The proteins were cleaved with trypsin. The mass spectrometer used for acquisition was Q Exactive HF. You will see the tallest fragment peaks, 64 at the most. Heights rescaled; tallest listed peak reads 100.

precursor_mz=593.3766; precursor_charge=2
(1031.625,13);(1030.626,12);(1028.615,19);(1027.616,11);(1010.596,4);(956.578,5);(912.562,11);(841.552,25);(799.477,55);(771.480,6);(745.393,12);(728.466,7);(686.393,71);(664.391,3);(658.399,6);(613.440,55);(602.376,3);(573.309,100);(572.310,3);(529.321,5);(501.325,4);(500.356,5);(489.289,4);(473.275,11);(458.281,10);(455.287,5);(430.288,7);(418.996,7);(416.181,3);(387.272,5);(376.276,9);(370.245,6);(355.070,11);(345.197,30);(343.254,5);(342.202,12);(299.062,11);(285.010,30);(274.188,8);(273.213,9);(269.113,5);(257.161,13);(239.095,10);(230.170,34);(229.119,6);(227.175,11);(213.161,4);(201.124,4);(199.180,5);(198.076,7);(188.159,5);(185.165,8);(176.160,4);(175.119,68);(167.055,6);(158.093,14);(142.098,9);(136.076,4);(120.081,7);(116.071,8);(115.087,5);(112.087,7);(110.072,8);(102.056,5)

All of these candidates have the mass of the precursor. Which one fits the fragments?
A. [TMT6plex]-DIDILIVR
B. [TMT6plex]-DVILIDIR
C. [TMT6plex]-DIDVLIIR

Option: A; peptide: [TMT6plex]-DIDILIVR. How many b and y ions does each candidate match? 13 for A, 3 for B and 7 for C.

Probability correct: 0.99
Fragment matches:
| m/z | ion |
|---|---|
| 175.119 | y1 |
| 274.188 | y2 |
| 387.272 | y3 |
| 500.356 | y4 |
| 613.440 | y5 |
| 728.466 | y6 |
| 841.552 | y7 |
| 345.197 | b1 |
| 458.281 | b2 |
| 573.309 | b3 |
| 686.393 | b4 |
| 799.477 | b5 |
| 912.562 | b6 |
| 158.093 | y1-NH3 |
| 257.161 | y2-NH3 |
| 370.245 | y3-NH3 |
| 430.288 | a2 |
| 658.399 | a4 |
| 771.480 | a5 |
| 185.165 | int(IV-CO) |
| 199.180 | int(IL-CO) |
| 201.124 | int(ID-CO) |
| 213.161 | int(IV) |
| 227.175 | int(IL) |
| 229.119 | int(ID) |
| 342.202 | int(IDI) |
| 455.287 | int(IDIL) |
| 112.087 | immonium R-NH3 |
| 230.170 | tag ion |